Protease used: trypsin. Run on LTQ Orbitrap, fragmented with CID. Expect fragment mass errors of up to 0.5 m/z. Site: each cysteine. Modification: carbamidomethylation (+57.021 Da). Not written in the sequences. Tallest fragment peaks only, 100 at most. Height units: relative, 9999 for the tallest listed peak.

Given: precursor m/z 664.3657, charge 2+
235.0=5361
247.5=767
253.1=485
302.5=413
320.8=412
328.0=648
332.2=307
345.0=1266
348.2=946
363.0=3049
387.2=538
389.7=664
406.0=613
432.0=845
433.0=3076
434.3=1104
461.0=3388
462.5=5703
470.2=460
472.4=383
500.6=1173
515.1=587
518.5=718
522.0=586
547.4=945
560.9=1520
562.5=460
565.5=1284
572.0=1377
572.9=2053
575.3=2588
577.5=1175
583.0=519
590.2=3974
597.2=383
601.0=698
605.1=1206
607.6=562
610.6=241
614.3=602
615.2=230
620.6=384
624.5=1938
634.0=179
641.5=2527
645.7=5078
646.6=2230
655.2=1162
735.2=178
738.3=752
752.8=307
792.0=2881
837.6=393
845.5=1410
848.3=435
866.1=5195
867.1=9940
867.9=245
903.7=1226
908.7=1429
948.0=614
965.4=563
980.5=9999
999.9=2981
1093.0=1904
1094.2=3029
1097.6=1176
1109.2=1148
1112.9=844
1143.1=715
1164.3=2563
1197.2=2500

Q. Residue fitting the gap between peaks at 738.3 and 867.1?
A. It works out to 128.8, which fits glutamate (E) (residue mass 129.0).

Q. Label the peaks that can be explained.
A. 363.0 (y3), 575.3 (y5), 738.3 (y6), 867.1 (y7), 434.3 (y7++), 980.5 (y8), 547.4 (y9++), 1164.3 (y10), 235.0 (b2), 348.2 (b3), 461.0 (b4), 590.2 (b5), 866.1 (b7), 965.4 (b8), 345.0 (y3-H2O), 735.2 (b6-H2O), 848.3 (b7-H2O), 655.2 (prec-H2O++), 867.9 (y7 M+1)

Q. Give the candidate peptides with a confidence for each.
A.
  YAILEYLVESK - secure, 99%

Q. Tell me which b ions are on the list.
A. b2, b3, b4, b5, b7 and b8.

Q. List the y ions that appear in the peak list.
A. y3, y5, y6, y7, y8, y9 and y10.

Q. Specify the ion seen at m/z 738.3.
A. The peak at m/z 738.3 is the ion y6, which here means the last 6 residues (YLVESK), charge 1+.